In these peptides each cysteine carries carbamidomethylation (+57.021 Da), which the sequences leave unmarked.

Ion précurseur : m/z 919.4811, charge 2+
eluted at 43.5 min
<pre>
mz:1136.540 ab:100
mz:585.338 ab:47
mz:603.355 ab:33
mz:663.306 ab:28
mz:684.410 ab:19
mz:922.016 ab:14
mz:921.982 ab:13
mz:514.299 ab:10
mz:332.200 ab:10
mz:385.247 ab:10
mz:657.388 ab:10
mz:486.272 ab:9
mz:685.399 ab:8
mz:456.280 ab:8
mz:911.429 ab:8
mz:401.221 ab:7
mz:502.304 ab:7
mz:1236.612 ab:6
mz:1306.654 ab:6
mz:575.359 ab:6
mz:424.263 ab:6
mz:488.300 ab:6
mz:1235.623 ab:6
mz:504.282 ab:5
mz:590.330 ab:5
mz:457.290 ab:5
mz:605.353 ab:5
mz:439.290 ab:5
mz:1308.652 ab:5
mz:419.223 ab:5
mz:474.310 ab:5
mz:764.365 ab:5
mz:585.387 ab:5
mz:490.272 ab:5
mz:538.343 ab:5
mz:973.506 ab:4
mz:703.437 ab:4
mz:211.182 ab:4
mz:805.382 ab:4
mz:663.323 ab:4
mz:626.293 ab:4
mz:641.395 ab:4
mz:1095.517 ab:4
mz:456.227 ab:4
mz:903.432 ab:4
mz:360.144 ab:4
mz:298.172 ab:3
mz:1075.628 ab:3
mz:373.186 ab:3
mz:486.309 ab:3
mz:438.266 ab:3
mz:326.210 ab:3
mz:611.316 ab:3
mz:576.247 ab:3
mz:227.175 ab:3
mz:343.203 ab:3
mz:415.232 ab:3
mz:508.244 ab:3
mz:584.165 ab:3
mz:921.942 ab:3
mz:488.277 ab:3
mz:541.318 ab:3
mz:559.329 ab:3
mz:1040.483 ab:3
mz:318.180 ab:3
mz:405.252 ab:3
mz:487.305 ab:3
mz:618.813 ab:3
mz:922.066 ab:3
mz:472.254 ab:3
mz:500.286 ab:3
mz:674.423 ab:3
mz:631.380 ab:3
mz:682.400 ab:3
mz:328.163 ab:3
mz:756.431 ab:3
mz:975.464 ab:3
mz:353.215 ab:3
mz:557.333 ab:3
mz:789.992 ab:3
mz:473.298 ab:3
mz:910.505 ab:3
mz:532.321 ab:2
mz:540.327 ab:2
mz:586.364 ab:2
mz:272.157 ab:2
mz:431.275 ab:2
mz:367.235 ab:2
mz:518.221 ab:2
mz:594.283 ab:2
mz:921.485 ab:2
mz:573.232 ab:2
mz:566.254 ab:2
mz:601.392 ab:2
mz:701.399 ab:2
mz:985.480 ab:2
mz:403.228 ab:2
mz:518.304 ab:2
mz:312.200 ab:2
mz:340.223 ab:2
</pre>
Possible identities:
1. TVALFAVPGAFTPTCSAK: 0.99
Monoisotopic mass: 1836.9444 Da | Matched intensity: 48% | Bonds covered: 9 of 17 | Source protein: Glutathione-dependent peroxiredoxin (CCNA_03505, A0A0H3CD91) | Protein positions: 35-52 | Observed mass: 1836.948 Da | Order taken from the database: T1-A3, P8-A10, T14-K18
Annotation:
mz,ion
1136.540,y11
585.338,b6-H2O
603.355,b6
663.306,y6
684.410,b7-H2O
514.299,b5-H2O
332.200,int(ALF)
385.247,b4
911.429,y8
1306.654,y13
575.359,a6
1235.623,y12
764.365,y7
532.321,b5
272.157,b3
367.235,b4-H2O
566.254,y5

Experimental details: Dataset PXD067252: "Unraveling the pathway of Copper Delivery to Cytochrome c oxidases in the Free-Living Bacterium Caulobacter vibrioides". The biological material was derived from Caulobacter vibrioides NA1000. Experimental condition: strain: NA1000; material: whole cells. The protease here was trypsin. MS used: timsTOF Pro.